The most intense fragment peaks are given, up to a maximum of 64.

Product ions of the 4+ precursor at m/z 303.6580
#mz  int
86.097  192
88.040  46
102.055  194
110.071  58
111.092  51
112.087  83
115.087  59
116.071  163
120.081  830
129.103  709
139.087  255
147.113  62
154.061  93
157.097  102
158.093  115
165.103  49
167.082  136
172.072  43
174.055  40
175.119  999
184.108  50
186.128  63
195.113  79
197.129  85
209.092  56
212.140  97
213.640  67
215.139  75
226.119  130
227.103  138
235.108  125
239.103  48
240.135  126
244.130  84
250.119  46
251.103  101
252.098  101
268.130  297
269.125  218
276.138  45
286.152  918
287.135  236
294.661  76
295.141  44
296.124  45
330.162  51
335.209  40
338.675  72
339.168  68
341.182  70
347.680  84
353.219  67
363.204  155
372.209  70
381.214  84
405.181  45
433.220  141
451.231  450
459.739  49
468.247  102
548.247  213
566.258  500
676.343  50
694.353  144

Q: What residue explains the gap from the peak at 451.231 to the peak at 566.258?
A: A gap of 115.027 fits aspartate (D), residue mass 115.027.

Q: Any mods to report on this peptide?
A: Yes, the peptide carries oxidation on M1.

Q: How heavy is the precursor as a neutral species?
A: Mass (neutral) 1210.603 Da, computed as (m/z − 1.00728) × 4.

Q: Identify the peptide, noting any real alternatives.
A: M[Oxidation]KEIKDFER
P(correct): 99%
Next best: -

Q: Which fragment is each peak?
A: imm L/I at 86.10, imm D at 88.04, imm E at 102.06, imm R-NH3 at 112.09, imm F at 120.08, y1-NH3+ at 158.09, y1+ at 175.12, b2-CH4SO+ at 212.14, y3++ at 226.12, internal KD at 244.13, b2+ at 276.14, y2-H2O+ at 286.15, y2-NH3+ at 287.14, y5-H2O++ at 338.68, y5-NH3++ at 339.17, b3-CH4SO+ at 341.18, y5++ at 347.68, b3+ at 405.18, y3-H2O+ at 433.22, y3+ at 451.23, y7-H2O++ at 459.74, y4-H2O+ at 548.25, y4+ at 566.26, y5-H2O+ at 676.34, y5+ at 694.35